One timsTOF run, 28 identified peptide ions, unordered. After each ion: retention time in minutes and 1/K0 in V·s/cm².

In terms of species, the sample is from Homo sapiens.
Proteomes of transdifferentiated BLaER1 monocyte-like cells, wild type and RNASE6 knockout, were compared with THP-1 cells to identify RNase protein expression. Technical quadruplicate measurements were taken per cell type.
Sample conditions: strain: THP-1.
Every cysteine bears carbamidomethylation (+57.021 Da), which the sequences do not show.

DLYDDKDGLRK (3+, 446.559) RT 15.2 min; 1/K0 = 0.727
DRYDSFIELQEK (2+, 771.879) RT 53.1 min; 1/K0 = 1.024
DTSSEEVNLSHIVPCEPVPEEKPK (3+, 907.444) RT 61.1 min; 1/K0 = 1.050
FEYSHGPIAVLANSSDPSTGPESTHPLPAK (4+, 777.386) RT 60.9 min; 1/K0 = 0.978
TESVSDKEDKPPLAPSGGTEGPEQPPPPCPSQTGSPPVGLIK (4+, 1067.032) RT 58.2 min; 1/K0 = 0.953
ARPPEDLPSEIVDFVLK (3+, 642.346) RT 88.3 min; 1/K0 = 0.836
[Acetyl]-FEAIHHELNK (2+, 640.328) RT 14.9 min; 1/K0 = 0.929
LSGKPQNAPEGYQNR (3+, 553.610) RT 9.2 min; 1/K0 = 0.798
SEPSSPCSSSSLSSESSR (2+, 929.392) RT 15.4 min; 1/K0 = 1.071
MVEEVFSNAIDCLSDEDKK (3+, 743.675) RT 75.3 min; 1/K0 = 0.918
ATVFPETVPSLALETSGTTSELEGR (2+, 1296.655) RT 83.0 min; 1/K0 = 1.313
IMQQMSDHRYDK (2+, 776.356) RT 9.5 min; 1/K0 = 1.041
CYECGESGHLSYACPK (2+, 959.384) RT 23.2 min; 1/K0 = 1.137
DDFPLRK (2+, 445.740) RT 17.6 min; 1/K0 = 0.774
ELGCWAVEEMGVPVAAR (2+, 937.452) RT 78.0 min; 1/K0 = 1.112
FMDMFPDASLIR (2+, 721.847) RT 84.4 min; 1/K0 = 0.988
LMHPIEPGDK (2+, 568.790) RT 14.9 min; 1/K0 = 0.893
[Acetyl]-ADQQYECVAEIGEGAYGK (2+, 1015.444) RT 61.3 min; 1/K0 = 1.130
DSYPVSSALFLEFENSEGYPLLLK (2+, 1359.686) RT 94.8 min; 1/K0 = 1.378
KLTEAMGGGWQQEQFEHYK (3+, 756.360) RT 45.6 min; 1/K0 = 0.932
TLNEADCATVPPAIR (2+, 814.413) RT 43.1 min; 1/K0 = 1.037
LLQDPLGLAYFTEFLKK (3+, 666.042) RT 90.6 min; 1/K0 = 0.950
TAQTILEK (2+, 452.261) RT 13.9 min; 1/K0 = 0.779
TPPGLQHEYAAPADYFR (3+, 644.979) RT 55.3 min; 1/K0 = 0.871
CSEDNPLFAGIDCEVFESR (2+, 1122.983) RT 84.4 min; 1/K0 = 1.195
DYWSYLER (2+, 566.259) RT 68.6 min; 1/K0 = 0.866
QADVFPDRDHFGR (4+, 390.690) RT 28.6 min; 1/K0 = 0.715
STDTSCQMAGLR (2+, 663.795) RT 20.1 min; 1/K0 = 0.917